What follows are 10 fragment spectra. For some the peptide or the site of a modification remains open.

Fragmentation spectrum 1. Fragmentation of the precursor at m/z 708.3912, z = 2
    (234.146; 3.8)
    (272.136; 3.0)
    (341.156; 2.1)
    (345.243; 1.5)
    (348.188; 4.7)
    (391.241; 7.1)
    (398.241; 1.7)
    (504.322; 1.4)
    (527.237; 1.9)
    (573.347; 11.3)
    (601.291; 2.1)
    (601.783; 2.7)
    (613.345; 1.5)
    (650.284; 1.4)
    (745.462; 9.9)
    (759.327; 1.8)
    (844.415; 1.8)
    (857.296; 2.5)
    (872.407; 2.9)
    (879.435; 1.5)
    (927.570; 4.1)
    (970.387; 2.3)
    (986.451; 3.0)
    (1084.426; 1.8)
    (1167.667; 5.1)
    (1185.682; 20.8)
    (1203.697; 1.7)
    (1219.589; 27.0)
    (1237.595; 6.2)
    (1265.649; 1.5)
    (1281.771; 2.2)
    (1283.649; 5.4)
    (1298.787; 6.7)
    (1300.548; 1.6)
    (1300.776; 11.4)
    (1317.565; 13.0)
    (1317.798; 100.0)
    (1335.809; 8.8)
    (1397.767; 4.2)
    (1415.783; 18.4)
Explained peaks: 1415.78 is precursor; 573.35 is b5-98; 745.46 is y6; 391.24 is b3; 1167.67 is b10-98; 927.57 is y8-98; 1265.65 is b10; 504.32 is b4
Sequence: R[+6.0201]IDIS[+79.9663]PSTFR[+6.0201]K[+4.0251], probability 90%
Mass error: +0.3 ppm
Neutral mass: 1414.768 Da
Stretches of unproven order: R1-D3, P6-R10

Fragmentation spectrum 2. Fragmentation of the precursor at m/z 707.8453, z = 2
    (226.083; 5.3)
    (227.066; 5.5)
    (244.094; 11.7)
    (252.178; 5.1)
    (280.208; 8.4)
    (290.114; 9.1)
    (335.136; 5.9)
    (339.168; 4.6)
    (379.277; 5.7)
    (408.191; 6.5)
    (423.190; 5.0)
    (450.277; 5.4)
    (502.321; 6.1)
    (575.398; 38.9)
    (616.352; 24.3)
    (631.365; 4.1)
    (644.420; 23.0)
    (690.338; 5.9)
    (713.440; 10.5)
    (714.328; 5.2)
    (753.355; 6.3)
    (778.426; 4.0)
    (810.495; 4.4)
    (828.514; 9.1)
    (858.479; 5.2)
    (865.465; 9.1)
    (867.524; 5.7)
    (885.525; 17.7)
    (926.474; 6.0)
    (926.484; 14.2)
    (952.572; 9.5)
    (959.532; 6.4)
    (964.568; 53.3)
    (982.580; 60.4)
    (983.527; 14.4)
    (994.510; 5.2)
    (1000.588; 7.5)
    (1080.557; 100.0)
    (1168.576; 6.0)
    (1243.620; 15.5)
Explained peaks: 1080.56 is y10; 982.58 is y10-98; 575.40 is y5; 644.42 is y6-98; 885.53 is y9-98; 1243.62 is y11; 926.48 is y8; 280.21 is y2; 335.14 is b3; 379.28 is y3; 339.17 is int PGPS
Sequence: GNYPGPSS[+79.9663]PVVVR[+6.0201], probability 95%
Mass error: +0.8 ppm
Neutral mass: 1413.676 Da
Stretches of unproven order: G1-N2, P4-G5, P6-S8, P9-V10, V12-R13

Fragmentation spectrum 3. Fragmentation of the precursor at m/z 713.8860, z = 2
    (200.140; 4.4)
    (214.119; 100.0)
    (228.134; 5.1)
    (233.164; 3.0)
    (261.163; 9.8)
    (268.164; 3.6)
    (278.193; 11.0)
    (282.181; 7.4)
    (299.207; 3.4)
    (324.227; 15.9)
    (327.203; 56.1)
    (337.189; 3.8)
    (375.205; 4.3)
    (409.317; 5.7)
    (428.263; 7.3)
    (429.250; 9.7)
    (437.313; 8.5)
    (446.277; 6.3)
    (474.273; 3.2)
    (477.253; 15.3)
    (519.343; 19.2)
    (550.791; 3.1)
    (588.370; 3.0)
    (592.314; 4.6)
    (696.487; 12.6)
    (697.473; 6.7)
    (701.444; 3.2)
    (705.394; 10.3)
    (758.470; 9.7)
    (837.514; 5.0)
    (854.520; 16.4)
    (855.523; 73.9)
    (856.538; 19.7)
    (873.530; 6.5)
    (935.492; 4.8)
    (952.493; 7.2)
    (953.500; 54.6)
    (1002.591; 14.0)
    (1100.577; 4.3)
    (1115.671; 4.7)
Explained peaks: 214.12 is b2; 855.52 is y9-98; 327.20 is b3; 953.50 is y9; 856.54 is y9-98 isotope; 519.34 is y5; 477.25 is y9(2+); 1002.59 is y10-98; 261.16 is int LF; 758.47 is y8-98; 428.26 is y9-98(2+); 446.28 is a4; 228.13 is int NL; 935.49 is y9-18; 1115.67 is y11-98; 200.14 is int NL-28; 375.21 is int NLF; 1100.58 is y10; 268.16 is int PGL; 299.21 is a3; 701.44 is y7-98; 474.27 is b4; 550.79 is y10(2+); 588.37 is y6-98; 233.16 is int LF-28
Sequence: VNLFPGLS[+79.9663]PSALK[+4.0251], probability 99%
Mass error: +0.3 ppm
Neutral mass: 1425.757 Da
Stretches of unproven order: V1-N2, P5-S8, P9-K13

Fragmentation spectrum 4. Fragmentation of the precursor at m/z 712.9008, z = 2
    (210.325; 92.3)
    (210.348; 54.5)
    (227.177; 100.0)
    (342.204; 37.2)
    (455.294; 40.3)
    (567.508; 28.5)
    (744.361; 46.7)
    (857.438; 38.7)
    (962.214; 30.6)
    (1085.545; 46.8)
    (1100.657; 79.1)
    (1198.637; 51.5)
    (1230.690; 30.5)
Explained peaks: 227.18 is b2; 1100.66 is y10-98; 1198.64 is y10; 1085.55 is y9; 744.36 is y6; 455.29 is b4; 857.44 is y7; 342.20 is int ILD
Sequence: IILDLISES[+79.9663]PIK[+4.0251], probability 80%; IILDLIS[+79.9663]ESPIK[+4.0251], probability 10%
The doubt is over which residue is modified.
Neutral mass: 1423.787 Da

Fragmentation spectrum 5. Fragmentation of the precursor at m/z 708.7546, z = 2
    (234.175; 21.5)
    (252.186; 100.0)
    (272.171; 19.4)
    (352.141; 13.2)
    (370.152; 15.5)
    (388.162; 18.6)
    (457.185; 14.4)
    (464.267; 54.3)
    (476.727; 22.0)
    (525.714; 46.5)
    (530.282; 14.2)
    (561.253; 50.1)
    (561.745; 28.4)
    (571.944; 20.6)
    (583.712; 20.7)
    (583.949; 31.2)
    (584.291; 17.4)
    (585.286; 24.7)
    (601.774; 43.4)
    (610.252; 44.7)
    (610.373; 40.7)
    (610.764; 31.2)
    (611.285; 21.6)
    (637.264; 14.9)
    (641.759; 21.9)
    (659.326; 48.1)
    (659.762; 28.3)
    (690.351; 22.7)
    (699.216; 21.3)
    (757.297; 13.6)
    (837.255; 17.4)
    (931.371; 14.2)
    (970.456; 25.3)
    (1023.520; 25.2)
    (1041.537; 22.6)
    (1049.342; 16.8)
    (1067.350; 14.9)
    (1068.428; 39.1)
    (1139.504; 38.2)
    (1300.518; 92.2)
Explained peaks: 252.19 is y2; 464.27 is y4; 1068.43 is y10-98; 659.76 is precursor-98(2+); 234.18 is y2-18; 699.22 is b6; 583.71 is y10(2+); 388.16 is b3; 370.15 is b3-18; 1067.35 is b10-98; 457.19 is b4-98; 931.37 is y9-98
Sequence: YSHS[+79.9663]GSSS[+79.9663]PDTK[+4.0251], probability 80%; YSHS[+79.9663]GSS[+79.9663]SPDTK[+4.0251], probability 15%
The doubt is over which residue is modified.
Neutral mass: 1415.495 Da

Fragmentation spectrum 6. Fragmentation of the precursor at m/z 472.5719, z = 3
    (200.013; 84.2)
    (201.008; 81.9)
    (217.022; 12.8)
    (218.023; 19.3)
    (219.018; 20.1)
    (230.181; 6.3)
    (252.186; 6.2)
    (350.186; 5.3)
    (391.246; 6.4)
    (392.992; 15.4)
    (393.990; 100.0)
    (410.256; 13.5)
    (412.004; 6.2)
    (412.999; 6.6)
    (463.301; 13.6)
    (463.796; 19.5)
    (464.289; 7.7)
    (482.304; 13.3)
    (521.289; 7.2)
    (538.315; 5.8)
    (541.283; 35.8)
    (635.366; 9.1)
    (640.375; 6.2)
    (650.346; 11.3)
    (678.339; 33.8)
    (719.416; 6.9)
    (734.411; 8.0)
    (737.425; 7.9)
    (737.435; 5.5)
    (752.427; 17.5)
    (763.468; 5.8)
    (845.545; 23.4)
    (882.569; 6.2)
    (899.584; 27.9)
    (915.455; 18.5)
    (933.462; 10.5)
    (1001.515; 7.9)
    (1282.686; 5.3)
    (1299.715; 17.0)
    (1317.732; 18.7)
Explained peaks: 410.26 is y4; 635.37 is y6; 1001.52 is y10-98; 521.29 is y5-17; 252.19 is y2; 538.32 is y5
Sequence: SPK[+4.0251]PAES[+79.9663]PQSATK[+4.0251], probability 80%; S[+79.9663]PK[+4.0251]PAESPQSATK[+4.0251], probability 10%
The doubt is over which residue is modified.
Neutral mass: 1414.694 Da

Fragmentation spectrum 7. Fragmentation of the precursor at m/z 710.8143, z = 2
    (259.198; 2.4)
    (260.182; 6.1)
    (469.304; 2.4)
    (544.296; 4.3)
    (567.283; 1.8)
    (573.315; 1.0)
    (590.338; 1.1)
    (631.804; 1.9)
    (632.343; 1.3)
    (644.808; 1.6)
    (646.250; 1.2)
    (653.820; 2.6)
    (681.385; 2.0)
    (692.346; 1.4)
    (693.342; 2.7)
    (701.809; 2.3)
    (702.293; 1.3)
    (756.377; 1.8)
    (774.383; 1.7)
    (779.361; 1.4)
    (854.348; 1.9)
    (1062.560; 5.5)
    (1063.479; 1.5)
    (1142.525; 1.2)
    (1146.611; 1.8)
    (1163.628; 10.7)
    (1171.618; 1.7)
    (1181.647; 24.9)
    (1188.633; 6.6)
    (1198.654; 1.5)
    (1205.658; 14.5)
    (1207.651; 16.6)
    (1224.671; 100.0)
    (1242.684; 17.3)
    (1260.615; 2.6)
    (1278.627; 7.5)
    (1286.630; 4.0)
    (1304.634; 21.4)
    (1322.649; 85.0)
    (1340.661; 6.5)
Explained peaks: 260.18 is b2; 544.30 is b5-98; 469.30 is y4-98; 701.81 is precursor-18(2+); 681.39 is y6-98; 854.35 is b7; 756.38 is b7-98; 567.28 is y4; 1063.48 is y9-98; 779.36 is y6; 702.29 is precursor-17(2+); 1142.53 is b10-98
Sequence: R[+6.0201]PNTS[+79.9663]PDR[+6.0201]GS[+79.9663]R[+6.0201], probability 80%; R[+6.0201]PNT[+79.9663]SPDR[+6.0201]GS[+79.9663]R[+6.0201], probability 10%
The doubt is over which residue is modified.
Neutral mass: 1419.614 Da

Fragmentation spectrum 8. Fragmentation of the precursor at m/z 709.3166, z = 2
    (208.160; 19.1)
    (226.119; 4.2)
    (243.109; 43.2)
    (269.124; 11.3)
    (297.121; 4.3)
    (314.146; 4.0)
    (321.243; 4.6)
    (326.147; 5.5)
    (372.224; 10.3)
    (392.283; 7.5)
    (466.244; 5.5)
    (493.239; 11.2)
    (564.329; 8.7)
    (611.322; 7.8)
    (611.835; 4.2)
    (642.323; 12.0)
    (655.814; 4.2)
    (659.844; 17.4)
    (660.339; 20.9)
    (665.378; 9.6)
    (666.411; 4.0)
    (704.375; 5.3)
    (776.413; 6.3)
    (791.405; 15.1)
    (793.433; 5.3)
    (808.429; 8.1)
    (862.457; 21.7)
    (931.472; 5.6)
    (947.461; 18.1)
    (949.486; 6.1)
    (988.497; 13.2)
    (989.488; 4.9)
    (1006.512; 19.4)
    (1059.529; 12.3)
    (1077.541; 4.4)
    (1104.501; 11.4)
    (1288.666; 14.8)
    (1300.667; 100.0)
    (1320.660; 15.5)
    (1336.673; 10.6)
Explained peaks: 243.11 is b3; 862.46 is y9-98; 1006.51 is y11-98; 208.16 is y2; 1104.50 is y11; 665.38 is y7; 564.33 is y6; 392.28 is y4; 776.41 is y8-17; 949.49 is y10-98; 793.43 is y8; 321.24 is y3; 1077.54 is y12-98; 297.12 is b4-17; 314.15 is b4
Sequence: GNAAGSS[+79.9663]QTGDALGK[+4.0251], probability 80%; GNAAGS[+79.9663]SQTGDALGK[+4.0251], probability 20%
The doubt is over which residue is modified.
Neutral mass: 1416.619 Da

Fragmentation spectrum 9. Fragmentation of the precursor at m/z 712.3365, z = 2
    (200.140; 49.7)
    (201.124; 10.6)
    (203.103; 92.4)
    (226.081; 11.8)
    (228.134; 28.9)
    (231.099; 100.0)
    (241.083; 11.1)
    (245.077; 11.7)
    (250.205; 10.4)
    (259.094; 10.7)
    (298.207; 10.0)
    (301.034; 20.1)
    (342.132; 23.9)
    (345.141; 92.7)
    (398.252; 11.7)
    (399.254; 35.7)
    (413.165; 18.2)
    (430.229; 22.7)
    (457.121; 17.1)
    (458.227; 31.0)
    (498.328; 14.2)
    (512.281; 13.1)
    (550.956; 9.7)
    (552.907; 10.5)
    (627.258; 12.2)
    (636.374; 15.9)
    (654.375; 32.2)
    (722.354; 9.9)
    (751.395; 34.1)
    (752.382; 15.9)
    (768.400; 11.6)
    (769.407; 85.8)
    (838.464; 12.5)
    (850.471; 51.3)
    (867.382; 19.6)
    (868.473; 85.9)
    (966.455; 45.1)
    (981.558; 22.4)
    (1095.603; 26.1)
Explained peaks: 231.10 is b2; 345.14 is b3; 203.10 is a2; 868.47 is y8-98; 769.41 is y7-98; 200.14 is int NL-28; 966.46 is y8; 399.25 is y3; 654.38 is y6-98; 458.23 is b4; 228.13 is int NL; 1095.60 is y10-98; 430.23 is a4; 981.56 is y9-98; 867.38 is y7; 498.33 is y4; 201.12 is int VT; 298.21 is y2
Sequence: TENLVDS[+79.9663]SVTFK[+4.0251], probability 80%; TENLVDSS[+79.9663]VTFK[+4.0251], probability 15%
The doubt is over which residue is modified.
Neutral mass: 1422.658 Da

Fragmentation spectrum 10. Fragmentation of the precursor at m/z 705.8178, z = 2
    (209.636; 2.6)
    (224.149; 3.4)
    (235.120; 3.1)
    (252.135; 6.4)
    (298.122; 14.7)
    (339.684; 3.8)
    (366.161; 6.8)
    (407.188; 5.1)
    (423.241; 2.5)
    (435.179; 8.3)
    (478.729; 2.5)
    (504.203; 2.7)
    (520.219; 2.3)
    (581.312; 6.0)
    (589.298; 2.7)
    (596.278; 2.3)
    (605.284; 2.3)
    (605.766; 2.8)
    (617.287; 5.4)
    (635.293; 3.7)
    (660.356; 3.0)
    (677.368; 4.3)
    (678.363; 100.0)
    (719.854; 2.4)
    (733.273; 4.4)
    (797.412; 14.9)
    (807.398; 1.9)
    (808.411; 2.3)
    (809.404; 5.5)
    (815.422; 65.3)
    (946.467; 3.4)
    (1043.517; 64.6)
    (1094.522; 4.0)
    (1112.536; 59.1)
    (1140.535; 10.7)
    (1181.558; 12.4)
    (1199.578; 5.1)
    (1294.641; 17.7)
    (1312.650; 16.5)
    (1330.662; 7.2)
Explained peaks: 678.36 is y7; 815.42 is y8; 1043.52 is y10; 1112.54 is y11-98; 797.41 is y8-18; 366.16 is int PMH; 581.31 is y6; 1199.58 is y12-98; 733.27 is b6; 339.68 is y7(2+); 635.29 is b6-98; 946.47 is y9; 235.12 is int HP; 660.36 is y7-18; 605.77 is y11(2+); 423.24 is y4
Sequence: ISS[+79.9663]PMHPSAGGQR[+6.0201], probability 95%; IS[+79.9663]SPMHPSAGGQR[+6.0201], probability 5%
The doubt is over which residue is modified.
Mass error: -0.6 ppm
Neutral mass: 1409.621 Da
Stretches of unproven order: I1-S2, S8-A9, G10-R13

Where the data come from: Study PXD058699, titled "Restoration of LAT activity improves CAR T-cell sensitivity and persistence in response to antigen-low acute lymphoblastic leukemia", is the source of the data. Sample organism: Homo sapiens. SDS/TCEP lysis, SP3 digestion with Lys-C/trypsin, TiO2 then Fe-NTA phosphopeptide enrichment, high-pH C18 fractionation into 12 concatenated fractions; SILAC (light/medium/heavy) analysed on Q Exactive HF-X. enzyme=trypsin. The peptides were measured on Q Exactive HF-X. Note that fragments of known charge are reported as if singly charged.